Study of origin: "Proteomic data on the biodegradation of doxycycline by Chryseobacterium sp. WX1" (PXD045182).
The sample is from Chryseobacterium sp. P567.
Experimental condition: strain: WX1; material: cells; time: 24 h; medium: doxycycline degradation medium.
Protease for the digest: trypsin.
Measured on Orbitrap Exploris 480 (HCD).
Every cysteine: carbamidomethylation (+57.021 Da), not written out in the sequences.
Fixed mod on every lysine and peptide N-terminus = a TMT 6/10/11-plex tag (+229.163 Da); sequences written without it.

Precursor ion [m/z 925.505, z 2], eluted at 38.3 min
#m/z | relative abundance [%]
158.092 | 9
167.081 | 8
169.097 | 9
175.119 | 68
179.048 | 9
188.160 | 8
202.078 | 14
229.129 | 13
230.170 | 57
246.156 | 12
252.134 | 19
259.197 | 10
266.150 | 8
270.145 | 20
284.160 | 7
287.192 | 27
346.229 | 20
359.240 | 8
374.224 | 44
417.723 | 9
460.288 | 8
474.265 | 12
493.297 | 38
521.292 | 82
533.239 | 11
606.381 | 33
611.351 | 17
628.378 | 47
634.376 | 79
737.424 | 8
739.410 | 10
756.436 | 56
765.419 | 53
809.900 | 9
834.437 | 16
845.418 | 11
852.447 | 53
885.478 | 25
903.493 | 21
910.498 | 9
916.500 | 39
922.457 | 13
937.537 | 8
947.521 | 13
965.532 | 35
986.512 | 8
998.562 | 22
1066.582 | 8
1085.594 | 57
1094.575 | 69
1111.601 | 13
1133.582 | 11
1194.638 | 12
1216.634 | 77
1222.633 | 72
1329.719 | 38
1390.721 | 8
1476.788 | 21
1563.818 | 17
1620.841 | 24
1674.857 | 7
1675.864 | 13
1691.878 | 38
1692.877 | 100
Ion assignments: y1 = 175.12, y2 = 246.16, y3 = 359.24, y4 = 460.29, y6 = 628.38, y7 = 756.44, y8 = 885.48, y9 = 998.56, y10 = 1085.59, y11 = 1216.63, y12 = 1329.72, y13 = 1476.79, y14 = 1563.82, b1 = 287.19, b2 = 374.22, b3 = 521.29, b4 = 634.38, b5 = 765.42, b6 = 852.45, b7 = 965.53, b8 = 1094.58, b9 = 1222.63, b11 = 1390.72, y1-NH3 = 158.09, y2-NH3 = 229.13, y6-NH3 = 611.35, y7-NH3 = 739.41, b6-H2O = 834.44, b7-H2O = 947.52, a1 = 259.20, a2 = 346.23, a3 = 493.30, a4 = 606.38, a5 = 737.42, a7 = 937.54, a8 = 1066.58, a9 = 1194.64, precursor-H2O 2+ = 916.50, internal PA = 169.10, internal PAT-H2O = 252.13, internal PAT = 270.15, tag ion = 230.17
Hits:
1. GSFIMSLEQPATIAR: 0.99
Modified residues: only the fixed ones
Molecular formula: C79[13C]4H137N20[15N]O24S
Intensity explained: 79%
Cleavages seen: 13 of 14
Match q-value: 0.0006